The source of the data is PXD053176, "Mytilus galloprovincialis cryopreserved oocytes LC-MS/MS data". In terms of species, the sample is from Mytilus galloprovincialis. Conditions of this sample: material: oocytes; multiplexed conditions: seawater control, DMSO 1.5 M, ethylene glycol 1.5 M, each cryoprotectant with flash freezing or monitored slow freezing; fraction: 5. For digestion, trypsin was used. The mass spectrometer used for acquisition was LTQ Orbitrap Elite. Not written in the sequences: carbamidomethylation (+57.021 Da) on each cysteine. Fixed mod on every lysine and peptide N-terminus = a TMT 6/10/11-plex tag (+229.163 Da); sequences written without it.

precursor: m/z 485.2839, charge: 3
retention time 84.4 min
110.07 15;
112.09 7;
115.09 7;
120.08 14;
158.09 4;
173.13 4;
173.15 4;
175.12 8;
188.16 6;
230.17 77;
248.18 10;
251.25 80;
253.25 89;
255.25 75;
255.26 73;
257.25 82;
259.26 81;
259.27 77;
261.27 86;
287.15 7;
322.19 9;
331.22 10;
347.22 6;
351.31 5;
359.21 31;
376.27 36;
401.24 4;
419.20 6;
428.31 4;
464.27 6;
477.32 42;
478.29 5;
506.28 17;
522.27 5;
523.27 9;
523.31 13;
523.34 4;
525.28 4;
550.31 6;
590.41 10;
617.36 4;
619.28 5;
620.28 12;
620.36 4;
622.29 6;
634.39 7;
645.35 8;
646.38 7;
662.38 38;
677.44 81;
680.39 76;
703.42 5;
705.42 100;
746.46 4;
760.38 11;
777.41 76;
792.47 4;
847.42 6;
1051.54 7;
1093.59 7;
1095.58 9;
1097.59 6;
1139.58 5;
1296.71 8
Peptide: EFRN(+0.98)SLTK
Confidence: 99%
Other candidates: none found
Monoisotopic mass: 1452.8342 Da
Intensity explained: 32%
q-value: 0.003
Neutral mass: 1452.830 Da
Marked peaks:
110.07 15 (?);
112.09 7 (imm. R-NH3);
115.09 7 (?);
120.08 14 (imm. F);
158.09 4 (?);
173.13 4 (?);
173.15 4 (?);
175.12 8 (?);
188.16 6 (?);
230.17 77 (intact tag);
248.18 10 (?);
251.25 80 (?);
253.25 89 (?);
255.25 75 (?);
255.26 73 (?);
257.25 82 (?);
259.26 81 (?);
259.27 77 (?);
261.27 86 (?);
287.15 7 (?);
322.19 9 (?);
331.22 10 (a(1));
347.22 6 (?);
351.31 5 (?);
359.21 31 (b(1));
376.27 36 (y(1));
401.24 4 (?);
419.20 6 (int(FRN(+0.98)));
428.31 4 (?);
464.27 6 (?);
477.32 42 (y(2));
478.29 5 (a(2));
506.28 17 (b(2));
522.27 5 (?);
523.27 9 (?);
523.31 13 (?);
523.34 4 (?);
525.28 4 (?);
550.31 6 (?);
590.41 10 (y(3));
617.36 4 (?);
619.28 5 (?);
620.28 12 (?);
620.36 4 (?);
622.29 6 (?);
634.39 7 (a(3));
645.35 8 (b(3)-NH3);
646.38 7 (?);
662.38 38 (b(3));
677.44 81 (y(4));
680.39 76 (?);
703.42 5 (?);
705.42 100 (?);
746.46 4 (?);
760.38 11 (b(4)-NH3);
777.41 76 (b(4));
792.47 4 (y(5));
847.42 6 (b(5)-NH3);
1051.54 7 (?);
1093.59 7 (?);
1095.58 9 (?);
1097.59 6 (?);
1139.58 5 (?);
1296.71 8 (?)